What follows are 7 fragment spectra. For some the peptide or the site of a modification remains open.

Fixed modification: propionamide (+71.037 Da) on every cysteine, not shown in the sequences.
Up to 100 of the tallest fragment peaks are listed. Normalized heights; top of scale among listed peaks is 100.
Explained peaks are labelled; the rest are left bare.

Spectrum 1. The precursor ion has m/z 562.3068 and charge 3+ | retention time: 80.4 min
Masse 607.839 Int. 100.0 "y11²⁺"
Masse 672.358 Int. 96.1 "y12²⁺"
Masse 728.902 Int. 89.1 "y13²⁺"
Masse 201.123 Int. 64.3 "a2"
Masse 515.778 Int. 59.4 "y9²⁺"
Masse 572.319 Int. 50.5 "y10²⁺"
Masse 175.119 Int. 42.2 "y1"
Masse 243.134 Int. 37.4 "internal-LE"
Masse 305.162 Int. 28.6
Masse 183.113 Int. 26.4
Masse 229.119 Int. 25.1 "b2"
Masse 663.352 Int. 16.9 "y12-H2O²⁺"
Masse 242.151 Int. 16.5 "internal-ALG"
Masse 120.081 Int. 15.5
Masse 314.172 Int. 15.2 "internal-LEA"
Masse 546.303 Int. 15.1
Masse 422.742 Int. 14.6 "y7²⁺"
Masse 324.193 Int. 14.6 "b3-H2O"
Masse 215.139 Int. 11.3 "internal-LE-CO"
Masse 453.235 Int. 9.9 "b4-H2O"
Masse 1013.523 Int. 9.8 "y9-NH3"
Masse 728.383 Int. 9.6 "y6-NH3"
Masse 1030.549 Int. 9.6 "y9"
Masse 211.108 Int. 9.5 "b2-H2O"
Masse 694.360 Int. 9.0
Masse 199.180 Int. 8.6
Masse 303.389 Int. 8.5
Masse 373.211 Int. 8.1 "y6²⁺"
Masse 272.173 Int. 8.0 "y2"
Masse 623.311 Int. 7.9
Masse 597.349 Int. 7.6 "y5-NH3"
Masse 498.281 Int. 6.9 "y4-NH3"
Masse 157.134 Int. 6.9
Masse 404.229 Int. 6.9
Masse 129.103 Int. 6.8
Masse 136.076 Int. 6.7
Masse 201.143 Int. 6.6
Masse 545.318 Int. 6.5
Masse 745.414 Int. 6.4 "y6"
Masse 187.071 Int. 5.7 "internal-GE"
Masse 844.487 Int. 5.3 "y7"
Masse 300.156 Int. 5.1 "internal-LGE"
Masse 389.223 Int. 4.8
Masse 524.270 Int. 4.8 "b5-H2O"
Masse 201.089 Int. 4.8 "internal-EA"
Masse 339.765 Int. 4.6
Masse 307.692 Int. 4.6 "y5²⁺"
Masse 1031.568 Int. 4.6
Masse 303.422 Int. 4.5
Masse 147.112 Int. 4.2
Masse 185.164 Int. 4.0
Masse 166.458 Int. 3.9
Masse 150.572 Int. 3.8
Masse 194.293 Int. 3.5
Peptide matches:
1. EVLEALGEVMVSRPR - 0.99

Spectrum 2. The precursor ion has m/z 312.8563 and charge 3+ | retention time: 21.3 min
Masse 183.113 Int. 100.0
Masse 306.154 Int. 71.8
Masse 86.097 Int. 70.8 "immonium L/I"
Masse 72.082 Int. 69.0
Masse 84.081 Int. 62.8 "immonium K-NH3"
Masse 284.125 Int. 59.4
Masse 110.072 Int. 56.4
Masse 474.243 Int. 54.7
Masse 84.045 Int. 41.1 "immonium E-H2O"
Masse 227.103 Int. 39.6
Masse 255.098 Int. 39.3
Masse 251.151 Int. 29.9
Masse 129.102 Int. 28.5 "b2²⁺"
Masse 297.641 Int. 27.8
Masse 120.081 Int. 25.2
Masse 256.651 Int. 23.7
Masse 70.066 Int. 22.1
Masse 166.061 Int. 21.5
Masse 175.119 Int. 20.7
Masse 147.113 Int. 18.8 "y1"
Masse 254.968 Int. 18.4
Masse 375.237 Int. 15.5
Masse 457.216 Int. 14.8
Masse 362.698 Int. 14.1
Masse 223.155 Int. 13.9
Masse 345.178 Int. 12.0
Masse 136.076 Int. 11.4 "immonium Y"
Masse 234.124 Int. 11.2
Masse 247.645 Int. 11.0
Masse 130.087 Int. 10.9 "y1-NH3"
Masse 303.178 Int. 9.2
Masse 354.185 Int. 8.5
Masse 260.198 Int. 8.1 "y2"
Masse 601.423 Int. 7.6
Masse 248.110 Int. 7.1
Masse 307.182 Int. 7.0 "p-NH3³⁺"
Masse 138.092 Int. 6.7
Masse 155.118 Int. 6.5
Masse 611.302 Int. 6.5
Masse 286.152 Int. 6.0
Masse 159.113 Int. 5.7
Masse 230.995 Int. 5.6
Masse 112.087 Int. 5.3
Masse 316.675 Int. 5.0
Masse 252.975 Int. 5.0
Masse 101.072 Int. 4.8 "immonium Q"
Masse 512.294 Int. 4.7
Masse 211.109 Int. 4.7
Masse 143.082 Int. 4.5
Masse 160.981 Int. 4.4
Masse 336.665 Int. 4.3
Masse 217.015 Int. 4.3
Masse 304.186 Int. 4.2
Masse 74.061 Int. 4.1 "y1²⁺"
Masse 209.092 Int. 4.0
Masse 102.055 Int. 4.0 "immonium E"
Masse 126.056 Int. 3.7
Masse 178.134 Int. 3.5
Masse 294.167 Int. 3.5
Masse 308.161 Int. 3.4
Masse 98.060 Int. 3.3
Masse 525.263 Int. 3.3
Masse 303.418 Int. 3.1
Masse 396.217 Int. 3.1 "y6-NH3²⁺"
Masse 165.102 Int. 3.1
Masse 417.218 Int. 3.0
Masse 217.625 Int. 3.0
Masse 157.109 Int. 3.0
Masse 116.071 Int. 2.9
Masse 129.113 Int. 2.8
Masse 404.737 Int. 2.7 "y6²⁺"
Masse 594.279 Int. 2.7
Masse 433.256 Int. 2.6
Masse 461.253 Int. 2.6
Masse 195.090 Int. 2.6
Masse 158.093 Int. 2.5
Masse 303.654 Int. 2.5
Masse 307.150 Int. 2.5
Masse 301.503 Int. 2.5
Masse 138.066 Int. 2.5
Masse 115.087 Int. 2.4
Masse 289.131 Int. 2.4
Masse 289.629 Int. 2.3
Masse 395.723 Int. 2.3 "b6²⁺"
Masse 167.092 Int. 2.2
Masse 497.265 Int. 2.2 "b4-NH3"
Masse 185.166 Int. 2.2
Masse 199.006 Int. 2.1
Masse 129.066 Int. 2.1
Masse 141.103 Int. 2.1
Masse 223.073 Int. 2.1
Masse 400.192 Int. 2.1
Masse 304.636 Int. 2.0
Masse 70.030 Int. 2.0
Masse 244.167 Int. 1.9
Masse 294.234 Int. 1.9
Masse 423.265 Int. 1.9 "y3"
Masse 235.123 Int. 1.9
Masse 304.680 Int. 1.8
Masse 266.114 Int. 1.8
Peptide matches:
1. KKQEYLK - 0.45

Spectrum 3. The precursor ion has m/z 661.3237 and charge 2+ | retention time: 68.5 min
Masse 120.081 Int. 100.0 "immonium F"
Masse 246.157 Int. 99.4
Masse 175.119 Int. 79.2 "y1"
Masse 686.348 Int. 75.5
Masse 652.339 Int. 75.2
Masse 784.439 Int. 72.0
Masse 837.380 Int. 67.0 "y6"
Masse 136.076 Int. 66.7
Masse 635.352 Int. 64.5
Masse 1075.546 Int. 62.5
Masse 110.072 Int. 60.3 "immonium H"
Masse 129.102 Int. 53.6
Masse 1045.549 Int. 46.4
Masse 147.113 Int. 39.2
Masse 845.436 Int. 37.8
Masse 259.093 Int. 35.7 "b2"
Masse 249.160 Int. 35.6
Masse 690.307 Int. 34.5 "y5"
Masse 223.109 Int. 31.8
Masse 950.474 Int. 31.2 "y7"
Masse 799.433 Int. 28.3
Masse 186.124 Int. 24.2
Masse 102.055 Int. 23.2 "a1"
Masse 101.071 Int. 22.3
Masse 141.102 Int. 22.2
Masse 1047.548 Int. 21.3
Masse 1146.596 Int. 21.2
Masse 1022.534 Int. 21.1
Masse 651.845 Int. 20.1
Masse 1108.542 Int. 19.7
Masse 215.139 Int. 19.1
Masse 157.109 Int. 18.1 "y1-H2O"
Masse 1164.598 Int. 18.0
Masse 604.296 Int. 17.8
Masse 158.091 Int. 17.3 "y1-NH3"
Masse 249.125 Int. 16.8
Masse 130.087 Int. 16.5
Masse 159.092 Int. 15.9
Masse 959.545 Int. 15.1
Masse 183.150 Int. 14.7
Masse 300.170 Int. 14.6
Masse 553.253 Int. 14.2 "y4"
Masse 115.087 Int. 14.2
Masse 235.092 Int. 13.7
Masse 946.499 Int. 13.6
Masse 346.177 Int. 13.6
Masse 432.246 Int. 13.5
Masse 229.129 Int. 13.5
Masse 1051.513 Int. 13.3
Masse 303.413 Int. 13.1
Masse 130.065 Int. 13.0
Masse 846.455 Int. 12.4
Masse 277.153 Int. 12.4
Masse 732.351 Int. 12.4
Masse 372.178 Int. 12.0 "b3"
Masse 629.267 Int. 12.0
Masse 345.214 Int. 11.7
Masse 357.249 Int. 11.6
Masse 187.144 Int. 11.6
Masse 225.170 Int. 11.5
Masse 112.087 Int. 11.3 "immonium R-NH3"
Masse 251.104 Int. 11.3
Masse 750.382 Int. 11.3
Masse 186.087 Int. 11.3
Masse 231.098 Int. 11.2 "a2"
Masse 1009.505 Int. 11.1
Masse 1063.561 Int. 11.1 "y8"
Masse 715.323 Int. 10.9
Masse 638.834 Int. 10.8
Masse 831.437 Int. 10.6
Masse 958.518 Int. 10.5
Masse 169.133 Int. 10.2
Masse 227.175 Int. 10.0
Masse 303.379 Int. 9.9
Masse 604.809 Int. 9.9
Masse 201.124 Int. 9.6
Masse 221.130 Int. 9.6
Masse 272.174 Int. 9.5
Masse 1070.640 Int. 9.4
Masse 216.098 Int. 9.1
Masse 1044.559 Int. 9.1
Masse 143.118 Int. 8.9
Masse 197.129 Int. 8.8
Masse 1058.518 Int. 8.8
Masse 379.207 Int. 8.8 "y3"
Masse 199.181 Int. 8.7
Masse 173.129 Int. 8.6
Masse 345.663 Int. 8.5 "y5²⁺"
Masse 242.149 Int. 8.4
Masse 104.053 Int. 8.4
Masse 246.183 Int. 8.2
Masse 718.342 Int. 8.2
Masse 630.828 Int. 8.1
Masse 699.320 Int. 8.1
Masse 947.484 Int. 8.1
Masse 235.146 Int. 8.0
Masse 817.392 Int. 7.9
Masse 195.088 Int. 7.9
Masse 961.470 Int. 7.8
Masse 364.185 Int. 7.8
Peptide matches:
1. EELIFHCGFR - 0.99

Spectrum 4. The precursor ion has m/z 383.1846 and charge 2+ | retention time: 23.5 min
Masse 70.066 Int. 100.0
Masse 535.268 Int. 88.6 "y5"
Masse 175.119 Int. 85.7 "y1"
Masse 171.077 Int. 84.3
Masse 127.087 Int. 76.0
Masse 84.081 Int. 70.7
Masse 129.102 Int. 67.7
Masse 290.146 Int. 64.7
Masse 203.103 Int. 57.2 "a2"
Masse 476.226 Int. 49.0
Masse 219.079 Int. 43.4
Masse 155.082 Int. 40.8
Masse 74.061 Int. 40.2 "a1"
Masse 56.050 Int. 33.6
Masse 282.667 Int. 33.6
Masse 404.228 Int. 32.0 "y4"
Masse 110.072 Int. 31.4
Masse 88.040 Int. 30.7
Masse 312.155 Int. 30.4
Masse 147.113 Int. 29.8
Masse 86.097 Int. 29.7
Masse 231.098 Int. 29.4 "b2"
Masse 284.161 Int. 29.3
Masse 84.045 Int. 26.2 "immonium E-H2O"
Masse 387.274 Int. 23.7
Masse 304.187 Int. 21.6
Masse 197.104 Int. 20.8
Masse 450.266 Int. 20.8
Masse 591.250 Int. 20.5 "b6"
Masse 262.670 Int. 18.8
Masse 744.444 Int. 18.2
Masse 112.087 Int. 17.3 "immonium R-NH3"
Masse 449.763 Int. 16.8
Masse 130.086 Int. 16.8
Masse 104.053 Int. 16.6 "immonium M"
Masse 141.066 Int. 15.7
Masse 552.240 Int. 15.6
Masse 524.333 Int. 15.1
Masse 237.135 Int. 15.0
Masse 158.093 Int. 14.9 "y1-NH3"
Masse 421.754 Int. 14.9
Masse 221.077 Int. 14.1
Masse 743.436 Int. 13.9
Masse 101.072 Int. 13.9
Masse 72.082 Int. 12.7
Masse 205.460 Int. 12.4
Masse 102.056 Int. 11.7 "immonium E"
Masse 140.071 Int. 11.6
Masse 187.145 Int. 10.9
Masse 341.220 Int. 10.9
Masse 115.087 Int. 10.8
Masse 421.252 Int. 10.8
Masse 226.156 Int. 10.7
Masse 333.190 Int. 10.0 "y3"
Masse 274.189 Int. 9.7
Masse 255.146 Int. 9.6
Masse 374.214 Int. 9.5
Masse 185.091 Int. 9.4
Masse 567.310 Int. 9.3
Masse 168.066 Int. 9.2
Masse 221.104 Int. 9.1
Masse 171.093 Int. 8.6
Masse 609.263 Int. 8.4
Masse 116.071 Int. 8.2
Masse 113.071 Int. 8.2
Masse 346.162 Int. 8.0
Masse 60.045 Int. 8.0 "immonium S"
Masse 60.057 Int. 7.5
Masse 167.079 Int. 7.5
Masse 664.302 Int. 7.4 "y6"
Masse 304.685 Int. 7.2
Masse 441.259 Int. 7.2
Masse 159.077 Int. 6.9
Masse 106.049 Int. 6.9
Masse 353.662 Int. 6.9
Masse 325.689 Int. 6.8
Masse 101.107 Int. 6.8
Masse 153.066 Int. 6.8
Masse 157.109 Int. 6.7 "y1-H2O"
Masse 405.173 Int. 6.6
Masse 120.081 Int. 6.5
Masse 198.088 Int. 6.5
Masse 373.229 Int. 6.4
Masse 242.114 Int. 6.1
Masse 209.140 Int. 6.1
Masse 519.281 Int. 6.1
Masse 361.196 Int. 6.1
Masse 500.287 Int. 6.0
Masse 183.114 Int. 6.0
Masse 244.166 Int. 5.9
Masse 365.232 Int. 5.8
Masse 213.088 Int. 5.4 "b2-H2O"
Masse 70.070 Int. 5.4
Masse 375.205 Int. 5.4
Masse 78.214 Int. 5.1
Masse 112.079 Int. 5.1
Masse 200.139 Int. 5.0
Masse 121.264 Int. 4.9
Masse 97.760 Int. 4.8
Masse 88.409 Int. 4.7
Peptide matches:
1. TEMASAR - 0.98

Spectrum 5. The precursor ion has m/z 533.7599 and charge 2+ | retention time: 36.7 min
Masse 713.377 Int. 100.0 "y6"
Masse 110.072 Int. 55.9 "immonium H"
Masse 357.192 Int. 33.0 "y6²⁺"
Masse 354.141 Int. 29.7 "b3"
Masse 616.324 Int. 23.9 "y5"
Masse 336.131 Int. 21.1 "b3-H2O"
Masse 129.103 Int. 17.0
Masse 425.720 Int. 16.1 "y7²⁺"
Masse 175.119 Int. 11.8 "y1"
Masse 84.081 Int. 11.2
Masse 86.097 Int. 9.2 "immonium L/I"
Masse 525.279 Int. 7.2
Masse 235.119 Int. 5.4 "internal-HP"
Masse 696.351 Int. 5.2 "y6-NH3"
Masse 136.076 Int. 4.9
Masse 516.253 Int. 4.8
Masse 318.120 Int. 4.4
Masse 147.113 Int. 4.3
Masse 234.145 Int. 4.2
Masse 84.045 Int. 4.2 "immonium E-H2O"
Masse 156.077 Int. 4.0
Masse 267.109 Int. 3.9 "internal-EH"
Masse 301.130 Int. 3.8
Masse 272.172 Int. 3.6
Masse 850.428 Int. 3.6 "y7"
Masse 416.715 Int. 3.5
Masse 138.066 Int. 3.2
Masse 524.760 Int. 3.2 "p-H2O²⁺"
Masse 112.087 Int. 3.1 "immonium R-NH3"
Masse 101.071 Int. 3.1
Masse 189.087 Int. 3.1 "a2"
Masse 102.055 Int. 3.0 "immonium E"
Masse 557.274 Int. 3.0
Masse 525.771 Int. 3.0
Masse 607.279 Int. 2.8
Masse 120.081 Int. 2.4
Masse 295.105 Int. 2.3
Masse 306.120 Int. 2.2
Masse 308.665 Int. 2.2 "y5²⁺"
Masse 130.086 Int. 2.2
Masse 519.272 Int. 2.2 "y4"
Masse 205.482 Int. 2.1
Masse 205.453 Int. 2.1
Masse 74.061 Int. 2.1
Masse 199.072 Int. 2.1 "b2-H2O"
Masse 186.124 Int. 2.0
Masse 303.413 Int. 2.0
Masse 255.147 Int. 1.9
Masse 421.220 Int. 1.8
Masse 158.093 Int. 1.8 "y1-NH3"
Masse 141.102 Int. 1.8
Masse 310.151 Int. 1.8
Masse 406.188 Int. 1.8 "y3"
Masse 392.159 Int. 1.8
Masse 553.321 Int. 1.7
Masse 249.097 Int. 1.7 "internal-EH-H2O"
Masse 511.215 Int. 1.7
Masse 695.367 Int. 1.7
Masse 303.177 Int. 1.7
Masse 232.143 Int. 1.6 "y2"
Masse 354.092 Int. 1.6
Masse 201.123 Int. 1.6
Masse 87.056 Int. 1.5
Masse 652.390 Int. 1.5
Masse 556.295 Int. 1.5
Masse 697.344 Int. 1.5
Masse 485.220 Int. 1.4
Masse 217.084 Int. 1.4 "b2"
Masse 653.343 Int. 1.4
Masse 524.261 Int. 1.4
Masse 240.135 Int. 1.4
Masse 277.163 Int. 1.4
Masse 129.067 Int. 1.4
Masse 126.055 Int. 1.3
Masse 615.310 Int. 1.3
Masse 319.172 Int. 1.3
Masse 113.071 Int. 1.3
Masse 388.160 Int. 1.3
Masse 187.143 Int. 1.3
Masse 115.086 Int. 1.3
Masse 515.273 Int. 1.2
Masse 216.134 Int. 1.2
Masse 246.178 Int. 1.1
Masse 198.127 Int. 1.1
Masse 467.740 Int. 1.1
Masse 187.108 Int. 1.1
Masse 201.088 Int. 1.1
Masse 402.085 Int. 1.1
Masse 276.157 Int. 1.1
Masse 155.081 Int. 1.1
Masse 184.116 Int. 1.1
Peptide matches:
1. SEHPPLCGR - 0.99

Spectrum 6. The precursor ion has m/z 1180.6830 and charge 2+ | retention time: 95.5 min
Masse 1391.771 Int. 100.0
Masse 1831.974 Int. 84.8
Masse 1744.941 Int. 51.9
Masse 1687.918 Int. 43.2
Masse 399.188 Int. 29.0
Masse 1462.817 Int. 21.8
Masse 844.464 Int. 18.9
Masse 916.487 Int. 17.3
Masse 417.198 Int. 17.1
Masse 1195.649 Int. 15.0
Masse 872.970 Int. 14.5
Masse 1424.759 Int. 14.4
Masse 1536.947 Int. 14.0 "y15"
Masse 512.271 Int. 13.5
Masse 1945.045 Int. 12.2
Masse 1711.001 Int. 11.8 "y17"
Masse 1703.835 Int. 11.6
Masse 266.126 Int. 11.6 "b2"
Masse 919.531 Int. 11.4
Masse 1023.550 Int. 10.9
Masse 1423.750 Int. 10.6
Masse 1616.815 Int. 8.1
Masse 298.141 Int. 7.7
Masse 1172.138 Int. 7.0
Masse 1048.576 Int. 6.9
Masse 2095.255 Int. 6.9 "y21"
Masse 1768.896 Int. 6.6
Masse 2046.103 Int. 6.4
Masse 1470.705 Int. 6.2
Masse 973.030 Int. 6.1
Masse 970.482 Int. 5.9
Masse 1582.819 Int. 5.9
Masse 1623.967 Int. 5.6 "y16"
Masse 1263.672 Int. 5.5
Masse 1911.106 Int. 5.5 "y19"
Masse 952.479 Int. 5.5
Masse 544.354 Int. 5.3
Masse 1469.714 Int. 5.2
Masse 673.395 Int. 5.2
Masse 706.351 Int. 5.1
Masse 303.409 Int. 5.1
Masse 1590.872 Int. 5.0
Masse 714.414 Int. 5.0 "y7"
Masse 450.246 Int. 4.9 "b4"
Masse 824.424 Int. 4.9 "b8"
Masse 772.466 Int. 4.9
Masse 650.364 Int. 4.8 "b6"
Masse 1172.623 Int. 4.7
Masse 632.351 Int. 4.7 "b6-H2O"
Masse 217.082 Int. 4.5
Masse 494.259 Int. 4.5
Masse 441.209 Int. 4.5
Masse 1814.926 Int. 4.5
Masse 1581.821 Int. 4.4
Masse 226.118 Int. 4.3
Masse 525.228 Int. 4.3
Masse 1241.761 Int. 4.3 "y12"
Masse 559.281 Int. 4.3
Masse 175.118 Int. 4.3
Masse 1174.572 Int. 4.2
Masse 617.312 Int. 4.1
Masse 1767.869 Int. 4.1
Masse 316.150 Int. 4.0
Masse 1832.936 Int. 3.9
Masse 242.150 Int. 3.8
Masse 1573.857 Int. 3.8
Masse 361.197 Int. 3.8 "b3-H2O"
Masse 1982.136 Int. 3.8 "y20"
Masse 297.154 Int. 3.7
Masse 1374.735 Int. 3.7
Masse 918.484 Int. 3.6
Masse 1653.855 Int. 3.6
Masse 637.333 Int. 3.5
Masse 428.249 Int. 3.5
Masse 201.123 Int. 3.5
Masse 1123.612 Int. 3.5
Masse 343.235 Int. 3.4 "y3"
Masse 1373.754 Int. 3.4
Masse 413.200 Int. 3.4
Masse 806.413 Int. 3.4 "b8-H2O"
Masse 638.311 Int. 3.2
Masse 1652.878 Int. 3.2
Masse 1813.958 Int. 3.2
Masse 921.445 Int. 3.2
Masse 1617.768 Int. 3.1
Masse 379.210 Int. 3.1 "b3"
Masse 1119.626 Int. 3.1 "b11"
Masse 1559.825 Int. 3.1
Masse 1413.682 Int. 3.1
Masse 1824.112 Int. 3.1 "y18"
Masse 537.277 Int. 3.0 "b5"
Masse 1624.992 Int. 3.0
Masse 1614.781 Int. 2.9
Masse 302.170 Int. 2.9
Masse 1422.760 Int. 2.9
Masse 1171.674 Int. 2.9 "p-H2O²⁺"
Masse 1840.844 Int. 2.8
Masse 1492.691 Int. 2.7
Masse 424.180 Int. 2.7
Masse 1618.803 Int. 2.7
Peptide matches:
1. HQLASISSPVVTSLLINLGSPVK - 0.90

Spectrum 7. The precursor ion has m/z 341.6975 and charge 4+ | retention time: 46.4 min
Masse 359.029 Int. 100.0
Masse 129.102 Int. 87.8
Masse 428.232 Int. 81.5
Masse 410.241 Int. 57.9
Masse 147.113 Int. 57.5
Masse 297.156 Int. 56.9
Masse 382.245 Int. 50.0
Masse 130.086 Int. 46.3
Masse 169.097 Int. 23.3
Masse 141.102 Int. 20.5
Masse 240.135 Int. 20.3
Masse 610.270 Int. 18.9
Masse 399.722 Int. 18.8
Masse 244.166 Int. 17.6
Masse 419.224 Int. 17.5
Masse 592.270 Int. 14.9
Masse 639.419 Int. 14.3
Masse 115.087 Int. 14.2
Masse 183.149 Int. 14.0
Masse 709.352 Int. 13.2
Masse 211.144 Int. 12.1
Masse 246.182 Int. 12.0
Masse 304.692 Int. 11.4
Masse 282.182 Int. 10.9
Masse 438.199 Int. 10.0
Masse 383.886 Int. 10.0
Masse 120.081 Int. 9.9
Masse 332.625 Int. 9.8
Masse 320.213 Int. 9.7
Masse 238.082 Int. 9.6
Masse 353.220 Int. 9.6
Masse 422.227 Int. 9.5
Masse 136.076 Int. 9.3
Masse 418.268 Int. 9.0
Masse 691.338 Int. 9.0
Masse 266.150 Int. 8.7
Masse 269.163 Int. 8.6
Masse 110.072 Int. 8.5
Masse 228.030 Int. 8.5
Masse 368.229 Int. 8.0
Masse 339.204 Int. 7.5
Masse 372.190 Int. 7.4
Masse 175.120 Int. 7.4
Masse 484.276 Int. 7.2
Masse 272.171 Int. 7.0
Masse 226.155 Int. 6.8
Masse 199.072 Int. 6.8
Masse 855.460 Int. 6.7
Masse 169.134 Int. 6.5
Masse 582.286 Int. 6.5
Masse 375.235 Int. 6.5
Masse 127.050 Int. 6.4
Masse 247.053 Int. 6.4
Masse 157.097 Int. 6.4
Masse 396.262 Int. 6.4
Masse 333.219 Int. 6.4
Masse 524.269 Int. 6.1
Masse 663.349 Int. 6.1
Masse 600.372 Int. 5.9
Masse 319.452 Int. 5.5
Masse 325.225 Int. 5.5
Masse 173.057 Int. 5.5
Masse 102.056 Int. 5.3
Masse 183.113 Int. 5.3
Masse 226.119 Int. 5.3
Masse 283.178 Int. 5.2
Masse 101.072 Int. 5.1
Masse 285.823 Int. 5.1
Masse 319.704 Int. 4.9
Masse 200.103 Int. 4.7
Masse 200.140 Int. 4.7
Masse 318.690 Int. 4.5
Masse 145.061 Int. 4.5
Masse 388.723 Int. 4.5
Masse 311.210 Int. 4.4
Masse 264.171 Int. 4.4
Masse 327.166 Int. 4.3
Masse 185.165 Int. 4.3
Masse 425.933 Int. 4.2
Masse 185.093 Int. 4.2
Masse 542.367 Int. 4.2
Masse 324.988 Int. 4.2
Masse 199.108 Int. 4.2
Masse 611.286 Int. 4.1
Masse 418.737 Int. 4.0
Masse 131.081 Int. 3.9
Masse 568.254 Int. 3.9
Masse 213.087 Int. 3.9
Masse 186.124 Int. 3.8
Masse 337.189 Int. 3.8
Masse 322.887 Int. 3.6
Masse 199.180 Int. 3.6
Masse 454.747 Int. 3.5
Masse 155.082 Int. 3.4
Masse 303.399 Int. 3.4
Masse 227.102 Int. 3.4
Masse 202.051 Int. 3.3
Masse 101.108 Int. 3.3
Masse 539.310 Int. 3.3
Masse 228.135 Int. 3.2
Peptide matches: no confident match

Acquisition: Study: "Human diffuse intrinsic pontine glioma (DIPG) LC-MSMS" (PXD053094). The sample comes from Homo sapiens. Digestion of the proteins employed trypsin. Acquired on Q Exactive HF with HCD.